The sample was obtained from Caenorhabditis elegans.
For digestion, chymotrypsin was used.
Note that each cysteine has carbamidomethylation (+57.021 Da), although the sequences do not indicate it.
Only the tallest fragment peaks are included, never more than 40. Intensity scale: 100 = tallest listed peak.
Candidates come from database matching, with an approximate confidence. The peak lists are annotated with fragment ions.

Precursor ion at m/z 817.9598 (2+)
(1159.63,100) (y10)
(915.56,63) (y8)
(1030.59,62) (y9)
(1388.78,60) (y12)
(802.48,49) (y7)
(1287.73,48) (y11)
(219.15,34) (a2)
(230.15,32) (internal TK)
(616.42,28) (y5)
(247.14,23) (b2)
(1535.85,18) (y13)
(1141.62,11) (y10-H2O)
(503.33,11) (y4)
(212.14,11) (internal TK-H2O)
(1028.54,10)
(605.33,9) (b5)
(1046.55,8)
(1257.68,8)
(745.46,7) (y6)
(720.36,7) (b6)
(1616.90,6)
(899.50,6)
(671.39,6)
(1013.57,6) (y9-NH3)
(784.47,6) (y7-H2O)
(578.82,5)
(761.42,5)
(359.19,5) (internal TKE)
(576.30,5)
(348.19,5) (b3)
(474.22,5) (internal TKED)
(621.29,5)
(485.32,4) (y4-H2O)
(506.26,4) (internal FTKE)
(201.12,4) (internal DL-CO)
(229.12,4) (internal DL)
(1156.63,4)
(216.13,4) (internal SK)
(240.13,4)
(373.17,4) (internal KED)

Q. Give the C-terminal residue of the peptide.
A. Leucine or isoleucine, symbol L/I.

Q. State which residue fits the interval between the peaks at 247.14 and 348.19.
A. Taking the difference yields 101.05, in agreement with threonine (T), residue mass 101.05.

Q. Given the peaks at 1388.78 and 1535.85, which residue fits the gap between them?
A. With a residue mass of 147.07, phenylalanine (F) matches the gap of 147.07.

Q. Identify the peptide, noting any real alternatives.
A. VFTKEDLGEIRSKL [very strong]

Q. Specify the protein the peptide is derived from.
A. Large ribosomal subunit protein uL10 (rplp-0, Q93572), residues 89 to 102.

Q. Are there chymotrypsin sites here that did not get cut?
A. Cleavage did not occur after F2 and L7; the total is 2.

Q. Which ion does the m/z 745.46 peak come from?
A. The signal at m/z 745.46 corresponds to y6, namely the last 6 residues (EIRSKL), charge 1+.